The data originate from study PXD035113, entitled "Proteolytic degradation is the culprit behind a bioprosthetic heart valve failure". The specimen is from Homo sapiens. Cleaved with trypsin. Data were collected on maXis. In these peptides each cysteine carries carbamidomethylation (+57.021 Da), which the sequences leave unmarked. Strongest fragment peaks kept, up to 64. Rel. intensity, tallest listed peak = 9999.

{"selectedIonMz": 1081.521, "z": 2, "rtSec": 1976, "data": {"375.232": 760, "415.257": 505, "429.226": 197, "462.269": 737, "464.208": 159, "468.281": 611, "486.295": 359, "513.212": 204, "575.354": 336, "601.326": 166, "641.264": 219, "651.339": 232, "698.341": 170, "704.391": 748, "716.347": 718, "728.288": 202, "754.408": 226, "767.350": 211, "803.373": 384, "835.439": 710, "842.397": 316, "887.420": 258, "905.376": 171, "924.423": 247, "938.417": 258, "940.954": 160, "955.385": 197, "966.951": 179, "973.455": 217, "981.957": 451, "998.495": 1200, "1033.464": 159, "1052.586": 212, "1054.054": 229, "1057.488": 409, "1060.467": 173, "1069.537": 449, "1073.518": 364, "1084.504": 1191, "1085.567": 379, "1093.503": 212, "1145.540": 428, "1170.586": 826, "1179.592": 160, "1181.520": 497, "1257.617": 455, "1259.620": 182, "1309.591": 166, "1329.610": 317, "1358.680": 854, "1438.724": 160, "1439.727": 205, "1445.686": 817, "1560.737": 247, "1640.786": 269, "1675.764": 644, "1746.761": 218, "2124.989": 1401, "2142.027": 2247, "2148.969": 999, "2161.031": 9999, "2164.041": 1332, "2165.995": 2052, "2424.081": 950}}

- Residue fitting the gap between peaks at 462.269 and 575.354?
  A residue mass of 113.084, that of leucine or isoleucine (L/I), matches the observed gap of 113.085.

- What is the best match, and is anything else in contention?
  TMTRNTSISTAYMELSSLR, 0.90

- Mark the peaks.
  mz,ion
375.232,y3
462.269,y4
575.354,y5
704.391,y6
835.439,y7
842.397,b15-NH3²⁺
998.495,y8
1069.537,y9
1170.586,y10
1257.617,y11
1439.727,y13-H2O

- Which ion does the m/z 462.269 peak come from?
  It is y4 at m/z 462.269: the last 4 residues (SSLR), charge 1+.

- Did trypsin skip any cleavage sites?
  Missed after R4; count 1.

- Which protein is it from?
  Immunoglobulin heavy variable 1-8 (IGHV1-8, P0DP01), residues 88 to 106.